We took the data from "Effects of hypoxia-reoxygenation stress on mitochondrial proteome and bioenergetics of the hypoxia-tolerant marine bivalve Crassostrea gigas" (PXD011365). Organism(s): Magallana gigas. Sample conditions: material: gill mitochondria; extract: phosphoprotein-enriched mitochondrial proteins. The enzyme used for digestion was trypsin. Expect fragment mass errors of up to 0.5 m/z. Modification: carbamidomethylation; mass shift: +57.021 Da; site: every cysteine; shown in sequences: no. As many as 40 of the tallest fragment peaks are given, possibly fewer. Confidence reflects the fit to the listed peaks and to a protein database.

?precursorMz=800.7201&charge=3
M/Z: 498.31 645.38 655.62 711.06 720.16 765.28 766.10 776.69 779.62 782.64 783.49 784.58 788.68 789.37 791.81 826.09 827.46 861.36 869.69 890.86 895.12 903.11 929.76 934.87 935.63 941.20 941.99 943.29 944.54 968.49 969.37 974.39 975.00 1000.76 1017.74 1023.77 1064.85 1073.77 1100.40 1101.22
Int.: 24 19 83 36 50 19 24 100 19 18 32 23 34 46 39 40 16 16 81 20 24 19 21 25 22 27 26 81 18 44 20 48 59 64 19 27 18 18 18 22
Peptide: EASLDFSVLEPDSNHLDVDIGK, 90%
Molecular formula: C104H162N26O39
Calculated monoisotopic mass: 2399.1492 Da
Explained intensity: 43%
Backbone bonds with an ion: 8 of 21
Observed mass: 2399.138 Da
Order not shown by the fragments: E1-A2, S3-L4, P11-K22
Ion assignments:
b5-H2O: 498.31
b6-H2O: 645.38
y12(2+): 655.62
y13(2+): 720.16
y14(2+): 776.69
y15(2+): 826.09
y16(2+): 869.69
y17(2+): 943.29
b9-H2O: 944.54
y18(2+): 1000.76
y20(2+): 1100.40